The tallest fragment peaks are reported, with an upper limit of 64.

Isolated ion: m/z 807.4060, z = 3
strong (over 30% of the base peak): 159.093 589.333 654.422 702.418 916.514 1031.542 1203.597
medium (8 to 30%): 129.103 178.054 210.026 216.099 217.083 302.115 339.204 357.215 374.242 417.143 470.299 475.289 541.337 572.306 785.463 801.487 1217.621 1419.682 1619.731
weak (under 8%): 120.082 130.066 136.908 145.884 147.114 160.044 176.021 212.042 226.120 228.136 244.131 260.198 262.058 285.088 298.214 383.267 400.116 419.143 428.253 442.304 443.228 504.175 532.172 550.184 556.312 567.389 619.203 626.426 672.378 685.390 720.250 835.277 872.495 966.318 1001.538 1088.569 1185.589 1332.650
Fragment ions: {"147.11": "y1 +K", "260.20": "y2 +L", "374.24": "y3 +N", "475.29": "y4 +T", "589.33": "y5 +N", "702.42": "y6 +I", "801.49": "y7 +V", "916.51": "y8 +D", "1031.54": "y9 +D", "1217.62": "y10 +W", "1332.65": "y11 +D", "1419.68": "y12 +S", "244.13": "b2 +DK", "357.22": "b3 +L", "470.30": "b4 +L", "541.34": "b5 +A", "654.42": "b6 +L", "785.46": "b7 +M", "872.50": "b8 +S", "1001.54": "b9 +E", "1088.57": "b10 +S", "1203.60": "b11 +D", "1619.73": "b14 +WDD", "129.10": "y1-18", "572.31": "y5-17", "685.39": "y6-17", "226.12": "b2-18", "339.20": "b3-18", "1185.59": "b11-18", "442.30": "a4", "626.43": "a6", "216.10": "int. NT", "217.08": "int. SE", "228.14": "int. IN", "298.21": "int. LLA", "302.12": "int. DW", "417.14": "int. DWD", "419.14": "int. SESD", "428.25": "int. VINT", "443.23": "int. INTN", "504.18": "int. SDWD", "532.17": "int. DWDD", "159.09": "imm W"}
Proposed sequence: DKLLALMSESDWDDVINTNLK (secure)
Mods: none
Molecular formula: C105H170N26O37S
Monoisotopic mass: 2419.1941 Da
Mass error: +0.9 ppm
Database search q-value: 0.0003
Protein: 3-oxoacyl-[acyl-carrier-protein] reductase (fabG, Q1Q325)
Position in protein: 96-116
Taxon: Kuenenia stuttgartiensis

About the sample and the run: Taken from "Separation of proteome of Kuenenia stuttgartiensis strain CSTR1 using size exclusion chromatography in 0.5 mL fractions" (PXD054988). Taxon: Candidatus Kuenenia stuttgartensis. Enzyme: trypsin. Fragment spectra were generated by HCD and measured on Orbitrap Fusion.